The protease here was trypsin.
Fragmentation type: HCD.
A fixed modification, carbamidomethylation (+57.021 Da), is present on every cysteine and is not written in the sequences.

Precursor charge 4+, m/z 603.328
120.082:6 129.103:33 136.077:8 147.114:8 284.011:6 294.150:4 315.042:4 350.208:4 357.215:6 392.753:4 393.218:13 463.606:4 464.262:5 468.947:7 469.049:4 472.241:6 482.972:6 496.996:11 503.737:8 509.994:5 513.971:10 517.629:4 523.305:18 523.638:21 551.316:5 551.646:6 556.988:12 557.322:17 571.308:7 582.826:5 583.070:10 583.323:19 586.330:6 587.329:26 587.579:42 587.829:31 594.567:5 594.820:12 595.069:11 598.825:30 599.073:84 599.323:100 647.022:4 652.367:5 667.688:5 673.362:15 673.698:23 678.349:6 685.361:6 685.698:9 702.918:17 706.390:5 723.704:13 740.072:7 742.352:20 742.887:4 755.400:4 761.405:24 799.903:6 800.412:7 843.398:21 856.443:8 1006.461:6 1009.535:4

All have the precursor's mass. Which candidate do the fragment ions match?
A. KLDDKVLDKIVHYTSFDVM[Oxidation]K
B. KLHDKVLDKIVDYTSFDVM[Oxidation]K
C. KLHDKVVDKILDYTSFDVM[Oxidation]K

Answer A: KLDDKVLDKIVHYTSFDVM[Oxidation]K. b and y ions that find a matching peak: 26 for A, 17 for B and 17 for C.

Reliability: 0.99
Peak assignments: [(599.323, "precursor-NH3++++ 13C"), (599.073, "precursor-NH3++++"), (587.579, "precursor-CH4SO++++ 13C"), (129.103, "y1-H2O"), (587.829, "precursor-CH4SO++++ 13C2"), (598.825, "precursor-H2O++++"), (587.329, "precursor-CH4SO++++"), (761.405, "y19+++"), (673.698, "b17+++ 13C"), (523.638, "b13+++ 13C"), (843.398, "y7"), (742.352, "y6"), (583.323, "b5-NH3"), (523.305, "b13+++"), (702.918, "b12++"), (557.322, "b14+++ 13C"), (673.362, "b17+++"), (723.704, "y18+++"), (393.218, "y3"), (556.988, "b14+++"), (685.698, "y17+++ 13C"), (503.737, "y8++"), (136.077, "Imm-Y"), (856.443, "y14++"), (147.114, "y1"), (468.947, "b12+++"), (571.308, "y14+++"), (357.215, "b3"), (799.903, "y13++"), (472.241, "b4"), (120.082, "Imm-F"), (685.361, "y17+++"), (678.349, "y11++"), (1006.461, "y8"), (706.390, "b18+++"), (464.262, "b8++"), (294.150, "y2"), (755.400, "b19+++"), (350.208, "b6++"), (647.022, "y16+++"), (1009.535, "b17++")]